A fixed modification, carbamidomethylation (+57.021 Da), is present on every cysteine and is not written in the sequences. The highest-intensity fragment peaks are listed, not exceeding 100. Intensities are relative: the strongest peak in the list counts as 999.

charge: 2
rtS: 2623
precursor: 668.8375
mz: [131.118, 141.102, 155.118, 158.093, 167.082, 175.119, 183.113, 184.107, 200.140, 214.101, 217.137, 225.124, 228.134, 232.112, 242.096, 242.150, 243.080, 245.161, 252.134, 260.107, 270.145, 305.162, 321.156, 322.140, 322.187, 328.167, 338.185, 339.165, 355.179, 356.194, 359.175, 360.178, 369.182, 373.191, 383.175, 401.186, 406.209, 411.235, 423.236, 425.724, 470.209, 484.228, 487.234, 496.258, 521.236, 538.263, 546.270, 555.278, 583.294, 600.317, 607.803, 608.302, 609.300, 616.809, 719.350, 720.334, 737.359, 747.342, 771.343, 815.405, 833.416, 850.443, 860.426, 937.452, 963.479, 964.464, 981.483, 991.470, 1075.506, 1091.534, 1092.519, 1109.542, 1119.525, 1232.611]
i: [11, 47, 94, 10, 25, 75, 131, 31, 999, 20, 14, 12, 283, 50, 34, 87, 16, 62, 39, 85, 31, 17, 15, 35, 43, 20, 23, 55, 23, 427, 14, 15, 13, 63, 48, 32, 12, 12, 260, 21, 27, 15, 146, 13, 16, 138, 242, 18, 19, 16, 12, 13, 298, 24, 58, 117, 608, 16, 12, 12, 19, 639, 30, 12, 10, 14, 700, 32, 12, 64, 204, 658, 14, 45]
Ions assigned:
mz,ion
158.093,y1-NH3
175.119,y1
200.140,a2
228.134,b2
232.112,int. QM-CO
242.150,int. IQ
260.107,int. QM
305.162,y2-NH3
322.187,y2
338.185,b3-H2O
339.165,b3-NH3
356.194,b3
360.178,y6-H2O²⁺
369.182,y6²⁺
373.191,int. IQM
406.209,y3-NH3
423.236,y3
425.724,y7²⁺
470.209,b4-NH3
487.234,b4
521.236,y4-NH3
538.263,y4
546.270,y9-H2O²⁺
555.278,y9²⁺
583.294,b5-NH3
600.317,b5
609.300,y5
719.350,y6-H2O
720.334,y6-NH3
737.359,y6
833.416,y7-NH3
850.443,y7
963.479,y8-H2O
964.464,y8-NH3
981.483,y8
1091.534,y9-H2O
1092.519,y9-NH3
1109.542,y9
Leading candidate: NIQMIQADTFR [almost certain, 99%]
PTMs: none; Chemical formula: C57H93N17O18S; Mass error: -0.1 ppm; Matched intensity: 86%; Precursor neutral mass: 1335.660 Da; Stretches of unproven order: N1-I2

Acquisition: This sample is of Homo sapiens origin. Fragmentation was done with HCD.